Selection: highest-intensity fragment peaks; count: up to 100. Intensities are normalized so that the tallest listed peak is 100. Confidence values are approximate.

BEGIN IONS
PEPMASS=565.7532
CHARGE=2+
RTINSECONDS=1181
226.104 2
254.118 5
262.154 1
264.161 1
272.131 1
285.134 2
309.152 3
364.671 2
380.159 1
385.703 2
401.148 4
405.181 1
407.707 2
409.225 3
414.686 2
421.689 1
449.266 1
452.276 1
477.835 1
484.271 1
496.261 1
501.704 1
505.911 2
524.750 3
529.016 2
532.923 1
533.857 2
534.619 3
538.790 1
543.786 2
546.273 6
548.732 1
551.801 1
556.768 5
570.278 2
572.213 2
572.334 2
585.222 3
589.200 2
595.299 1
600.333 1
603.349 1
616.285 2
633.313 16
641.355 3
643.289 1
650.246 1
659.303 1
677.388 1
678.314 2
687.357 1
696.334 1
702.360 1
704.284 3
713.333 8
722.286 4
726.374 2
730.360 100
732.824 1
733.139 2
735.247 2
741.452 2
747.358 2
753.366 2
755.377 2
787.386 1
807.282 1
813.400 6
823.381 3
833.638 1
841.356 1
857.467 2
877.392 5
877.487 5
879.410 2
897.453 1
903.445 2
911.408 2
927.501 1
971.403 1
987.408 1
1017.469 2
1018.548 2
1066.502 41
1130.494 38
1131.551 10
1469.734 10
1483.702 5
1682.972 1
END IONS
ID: N(-nh3)GVM(ox)PSHFSR
Match confidence: more likely than not
Measured neutral mass: 1129.492 Da
Interpreted peaks: 254.12 -> b3, 262.15 -> y2, 285.13 -> internal HF, 401.15 -> b4, 409.23 -> y3, 546.27 -> y4, 616.29 -> y5-NH3, 633.31 -> y5, 704.28 -> b7-H2O, 713.33 -> y6-NH3, 722.29 -> b7, 730.36 -> y6, 813.40 -> y7-CH4SO, 877.39 -> y7

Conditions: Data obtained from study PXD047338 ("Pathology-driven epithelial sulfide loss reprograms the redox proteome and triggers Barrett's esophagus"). The biological source of the sample is Homo sapiens. Conditions of this sample: material: esophageal biopsy. enzyme=trypsin. Measurements were performed with timsTOF Pro 2 as the instrument.